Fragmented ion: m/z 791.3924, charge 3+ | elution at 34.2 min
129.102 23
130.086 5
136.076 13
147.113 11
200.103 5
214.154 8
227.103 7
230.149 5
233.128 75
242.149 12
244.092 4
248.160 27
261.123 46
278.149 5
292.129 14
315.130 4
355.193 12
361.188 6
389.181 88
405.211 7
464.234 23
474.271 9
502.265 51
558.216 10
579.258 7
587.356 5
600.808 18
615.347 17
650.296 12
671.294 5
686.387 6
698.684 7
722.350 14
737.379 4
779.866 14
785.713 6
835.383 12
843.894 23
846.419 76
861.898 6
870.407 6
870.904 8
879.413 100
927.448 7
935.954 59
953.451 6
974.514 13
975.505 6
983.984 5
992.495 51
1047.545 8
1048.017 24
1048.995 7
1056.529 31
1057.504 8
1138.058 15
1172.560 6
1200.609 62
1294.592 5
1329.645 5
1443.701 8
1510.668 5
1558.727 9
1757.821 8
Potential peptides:
1. PYQLIAQDNEPEKPVADSETK	0.99
Elemental formula: C103H162N26O38
Calculated monoisotopic mass: 2371.1543 Da
Intensity explained: 92%
Backbone bonds with an ion: 17 of 20
Observed mass: 2371.155 Da
Ion assignments: y1-H2O 129.10 | y1-NH3 130.09 | imm(Y) 136.08 | y1 147.11 | internal-AQ 200.10 | internal-QL-CO 214.15 | internal-EP 227.10 | y2-H2O 230.15 | a2 233.13 | internal-QL 242.15 | internal-QD 244.09 | y2 248.16 | b2 261.12 | internal-YQ 292.13 | internal-AQD 315.13 | a3 361.19 | b3 389.18 | internal-YQL 405.21 | y4 464.23 | a4 474.27 | b4 502.27 | y5 579.26 | a5 587.36 | y11++ 600.81 | b5 615.35 | y6 650.30 | b6 686.39 | y13++ 722.35 | y14++ 779.87 | prec-NH3+++ 785.71 | y15-NH3++ 835.38 | y15++ 843.89 | y8 846.42 | y16-H2O++ 870.41 | y16-NH3++ 870.90 | y16++ 879.41 | y17-NH3++ 927.45 | y17++ 935.95 | y9 974.51 | y18-NH3++ 983.98 | y18++ 992.50 | y19-NH3++ 1048.02 | y19++ 1056.53 | y20++ 1138.06 | b10 1172.56 | y11 1200.61 | y12 1329.65 | y13 1443.70 | y14 1558.73 | y16 1757.82

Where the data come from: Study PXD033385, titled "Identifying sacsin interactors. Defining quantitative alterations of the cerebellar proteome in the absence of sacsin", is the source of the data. Species listed for the study: Homo sapiens and Mus musculus. Conditions of this sample: strain: C57BL/6; material: cerebellum; genotype: wild type; extract: whole tissue lysate (8 M urea); method: Orbitrap Exploris 480. Digestion was done with trypsin. Dissociation method: HCD.